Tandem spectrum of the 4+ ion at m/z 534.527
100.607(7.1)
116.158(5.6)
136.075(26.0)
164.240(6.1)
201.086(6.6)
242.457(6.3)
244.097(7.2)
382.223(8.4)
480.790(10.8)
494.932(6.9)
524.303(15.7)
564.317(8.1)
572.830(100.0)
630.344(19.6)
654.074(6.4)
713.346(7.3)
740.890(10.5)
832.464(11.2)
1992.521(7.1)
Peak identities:
  136.08 immonium Y
  201.09 b2
  382.22 y10^3
  480.79 y8^2
  524.30 y9^2
  564.32 y10-17^2
  572.83 y10^2
  630.34 y11^2
  713.35 b7
Assignment: EAVIDQGYDPSYGARPLKR, 90%
Formula: C94H147N27O30
Theoretical neutral mass: 2134.0807 Da
Bond coverage: 6 of 18
Source protein: Chaperone protein ClpB (clpB, A0A4P9C3N4)
Residues whose order the peaks leave open: E1-A2, V3-G7, Y12-R19

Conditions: The sample under study is from Eubacterium maltosivorans. Sample conditions: material: cells; medium: basal medium with 2.5 g/L peptone and 2.5 g/L yeast extract; time: late exponential phase. Digestion was done with trypsin. Tandem mass spectra were obtained on Orbitrap Exploris 480 by means of HCD fragmentation.